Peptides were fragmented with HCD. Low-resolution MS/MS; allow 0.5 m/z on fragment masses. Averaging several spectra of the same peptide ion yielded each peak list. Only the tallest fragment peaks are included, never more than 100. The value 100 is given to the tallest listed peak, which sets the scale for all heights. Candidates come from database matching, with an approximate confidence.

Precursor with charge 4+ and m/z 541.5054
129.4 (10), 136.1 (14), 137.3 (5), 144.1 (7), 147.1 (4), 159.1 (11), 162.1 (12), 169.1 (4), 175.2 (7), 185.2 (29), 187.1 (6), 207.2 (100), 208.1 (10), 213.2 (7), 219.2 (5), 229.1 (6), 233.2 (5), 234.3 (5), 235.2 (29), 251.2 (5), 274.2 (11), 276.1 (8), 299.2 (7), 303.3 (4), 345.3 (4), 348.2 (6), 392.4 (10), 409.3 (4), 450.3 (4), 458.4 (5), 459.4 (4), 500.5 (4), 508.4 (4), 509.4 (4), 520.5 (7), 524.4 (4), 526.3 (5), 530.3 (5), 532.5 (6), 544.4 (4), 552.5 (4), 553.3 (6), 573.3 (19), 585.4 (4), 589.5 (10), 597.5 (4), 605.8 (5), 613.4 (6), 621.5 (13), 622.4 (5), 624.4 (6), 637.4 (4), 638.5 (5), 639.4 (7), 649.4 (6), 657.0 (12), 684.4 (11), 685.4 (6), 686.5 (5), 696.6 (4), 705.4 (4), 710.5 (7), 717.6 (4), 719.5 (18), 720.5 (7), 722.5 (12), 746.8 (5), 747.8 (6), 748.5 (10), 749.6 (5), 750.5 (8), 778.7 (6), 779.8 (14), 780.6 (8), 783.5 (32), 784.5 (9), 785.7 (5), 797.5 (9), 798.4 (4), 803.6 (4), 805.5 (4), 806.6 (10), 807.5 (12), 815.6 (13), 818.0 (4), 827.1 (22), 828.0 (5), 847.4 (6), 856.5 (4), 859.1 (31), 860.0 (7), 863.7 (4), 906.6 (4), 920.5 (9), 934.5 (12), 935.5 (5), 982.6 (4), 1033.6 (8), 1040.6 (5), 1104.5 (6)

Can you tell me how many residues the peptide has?
Number of residues: 19.

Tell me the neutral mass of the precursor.
By the relation M = (m/z − 1.00728) × 4, M is 2161.992 Da.

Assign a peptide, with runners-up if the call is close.
1. SFLVSADMAHALHPNYM[+15.9949]DK	99%

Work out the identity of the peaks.
  147.1 y1
  409.3 y3
  783.5 y6
  392.4 y6++
  920.5 y7
  1033.6 y8
  1104.5 y9
  621.5 y10++
  657.0 y11++
  722.5 y12++
  779.8 y13++
  815.6 y14++
  859.1 y15++
  573.3 y15+++
  235.2 b2
  348.2 b3
  806.6 y14-H2O++
  207.2 a2
  136.1 imm Y
  784.5 y6 isotope

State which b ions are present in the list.
b2 and b3.

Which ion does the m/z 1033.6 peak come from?
m/z 1033.6 = y8; the last 8 residues (LHPNYMDK), charge 1+.

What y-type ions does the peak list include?
y1, y3, y6, y7, y8, y9, y10, y11, y12, y13, y14 and y15.